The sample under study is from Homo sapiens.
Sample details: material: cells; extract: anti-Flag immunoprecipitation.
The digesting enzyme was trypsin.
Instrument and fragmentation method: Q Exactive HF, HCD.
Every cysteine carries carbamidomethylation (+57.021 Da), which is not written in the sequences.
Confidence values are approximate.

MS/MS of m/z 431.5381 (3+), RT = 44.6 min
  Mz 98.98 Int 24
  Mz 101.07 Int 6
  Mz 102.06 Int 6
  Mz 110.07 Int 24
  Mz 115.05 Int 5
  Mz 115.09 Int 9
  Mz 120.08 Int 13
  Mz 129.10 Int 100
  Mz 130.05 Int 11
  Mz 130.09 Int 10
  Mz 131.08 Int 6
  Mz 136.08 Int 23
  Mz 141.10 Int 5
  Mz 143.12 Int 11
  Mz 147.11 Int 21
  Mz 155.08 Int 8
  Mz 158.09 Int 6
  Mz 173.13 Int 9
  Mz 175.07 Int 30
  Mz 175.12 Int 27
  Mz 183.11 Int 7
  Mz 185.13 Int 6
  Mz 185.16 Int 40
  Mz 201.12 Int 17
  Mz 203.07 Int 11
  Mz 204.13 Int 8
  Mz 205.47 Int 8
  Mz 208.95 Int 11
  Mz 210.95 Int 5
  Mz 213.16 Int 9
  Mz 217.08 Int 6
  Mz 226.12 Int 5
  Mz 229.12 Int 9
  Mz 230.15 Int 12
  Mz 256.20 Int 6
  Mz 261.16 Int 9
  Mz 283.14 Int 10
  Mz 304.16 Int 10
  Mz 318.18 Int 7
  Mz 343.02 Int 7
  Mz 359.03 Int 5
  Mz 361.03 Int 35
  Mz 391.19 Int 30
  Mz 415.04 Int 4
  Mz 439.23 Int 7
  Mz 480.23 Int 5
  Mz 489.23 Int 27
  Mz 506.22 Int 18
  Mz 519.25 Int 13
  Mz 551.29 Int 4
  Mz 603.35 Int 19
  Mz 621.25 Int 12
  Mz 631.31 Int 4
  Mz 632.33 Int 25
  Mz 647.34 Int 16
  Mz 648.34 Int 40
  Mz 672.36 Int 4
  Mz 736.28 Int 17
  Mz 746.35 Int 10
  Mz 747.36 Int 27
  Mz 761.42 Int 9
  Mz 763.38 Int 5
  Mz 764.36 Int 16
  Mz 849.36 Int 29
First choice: DSIKLDDDSER - 99%
Modified residues: none | Elemental formula: C51H85N15O24 | Monoisotopic mass: 1291.5892 Da | Precursor mass error: +2.5 ppm | Intensity explained: 25% | Cleavages seen: 9 of 10 | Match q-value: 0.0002 | Protein: Cullin-associated NEDD8-dissociated protein 1 (CAND1, Q86VP6) | Precursor neutral mass: 1291.592 Da | Order not fixed by the main ion series: D1-S2
Labelled peaks:
102.06  immonium E
158.09  y1-NH3
175.07  a2
175.12  y1
203.07  b2
304.16  y2
391.19  y3
480.23  y8-H2O^2
489.23  y8^2
506.22  y4
621.25  y5
672.36  b6
736.28  y6
849.36  y7